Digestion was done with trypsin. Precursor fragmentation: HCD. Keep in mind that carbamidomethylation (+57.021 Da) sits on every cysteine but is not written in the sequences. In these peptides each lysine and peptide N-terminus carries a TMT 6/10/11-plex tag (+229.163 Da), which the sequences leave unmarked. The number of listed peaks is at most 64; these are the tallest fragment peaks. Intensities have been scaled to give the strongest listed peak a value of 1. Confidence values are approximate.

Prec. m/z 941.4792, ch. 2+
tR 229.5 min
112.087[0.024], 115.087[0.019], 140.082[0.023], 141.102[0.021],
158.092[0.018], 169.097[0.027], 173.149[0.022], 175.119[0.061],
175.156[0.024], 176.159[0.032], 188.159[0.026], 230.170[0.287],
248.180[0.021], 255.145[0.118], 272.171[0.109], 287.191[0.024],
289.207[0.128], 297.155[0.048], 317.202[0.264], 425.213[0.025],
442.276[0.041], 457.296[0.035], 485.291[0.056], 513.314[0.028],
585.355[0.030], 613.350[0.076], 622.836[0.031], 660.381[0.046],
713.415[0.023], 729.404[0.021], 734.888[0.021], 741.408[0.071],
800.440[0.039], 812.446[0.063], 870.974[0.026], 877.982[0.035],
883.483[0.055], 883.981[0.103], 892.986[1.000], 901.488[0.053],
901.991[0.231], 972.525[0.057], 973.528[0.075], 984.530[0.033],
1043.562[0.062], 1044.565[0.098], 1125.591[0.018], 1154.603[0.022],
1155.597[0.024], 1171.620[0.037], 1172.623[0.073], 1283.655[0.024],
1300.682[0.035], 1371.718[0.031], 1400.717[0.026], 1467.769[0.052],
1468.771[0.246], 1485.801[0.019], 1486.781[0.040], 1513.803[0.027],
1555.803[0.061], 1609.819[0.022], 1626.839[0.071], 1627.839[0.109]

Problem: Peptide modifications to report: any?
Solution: Yes. Modification(s): phosphorylation on S10.

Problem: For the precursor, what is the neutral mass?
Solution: 1880.944 Da, i.e. (m/z − 1.00728) × 2.

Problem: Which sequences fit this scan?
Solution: SPAQQAATAS[Phospho]FAGLPR
Certainty: 99%

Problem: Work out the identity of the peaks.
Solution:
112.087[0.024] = imm(R-NH3), 115.087[0.019] = unknown, 140.082[0.023] = unknown, 141.102[0.021] = unknown,
158.092[0.018] = y1-NH3, 169.097[0.027] = unknown, 173.149[0.022] = unknown, 175.119[0.061] = y1,
175.156[0.024] = unknown, 176.159[0.032] = unknown, 188.159[0.026] = unknown, 230.170[0.287] = whole tag,
248.180[0.021] = unknown, 255.145[0.118] = y2-NH3, 272.171[0.109] = y2, 287.191[0.024] = unknown,
289.207[0.128] = a1, 297.155[0.048] = internal PAQ, 317.202[0.264] = b1, 425.213[0.025] = internal PAQQ,
442.276[0.041] = y4, 457.296[0.035] = a3, 485.291[0.056] = b3, 513.314[0.028] = y5,
585.355[0.030] = a4, 613.350[0.076] = b4, 622.836[0.031] = unknown, 660.381[0.046] = y6,
713.415[0.023] = a5, 729.404[0.021] = y7-H3PO4, 734.888[0.021] = unknown, 741.408[0.071] = b5,
800.440[0.039] = y8-H3PO4, 812.446[0.063] = b6, 870.974[0.026] = unknown, 877.982[0.035] = unknown,
883.483[0.055] = b7, 883.981[0.103] = unknown, 892.986[1.000] = unknown, 901.488[0.053] = y9-H3PO4,
901.991[0.231] = unknown, 972.525[0.057] = y10-H3PO4, 973.528[0.075] = unknown, 984.530[0.033] = b8,
1043.562[0.062] = y11-H3PO4, 1044.565[0.098] = unknown, 1125.591[0.018] = unknown, 1154.603[0.022] = unknown,
1155.597[0.024] = unknown, 1171.620[0.037] = y12-H3PO4, 1172.623[0.073] = unknown, 1283.655[0.024] = unknown,
1300.682[0.035] = unknown, 1371.718[0.031] = unknown, 1400.717[0.026] = unknown, 1467.769[0.052] = y15-H3PO4,
1468.771[0.246] = unknown, 1485.801[0.019] = unknown, 1486.781[0.040] = unknown, 1513.803[0.027] = unknown,
1555.803[0.061] = unknown, 1609.819[0.022] = unknown, 1626.839[0.071] = unknown, 1627.839[0.109] = unknown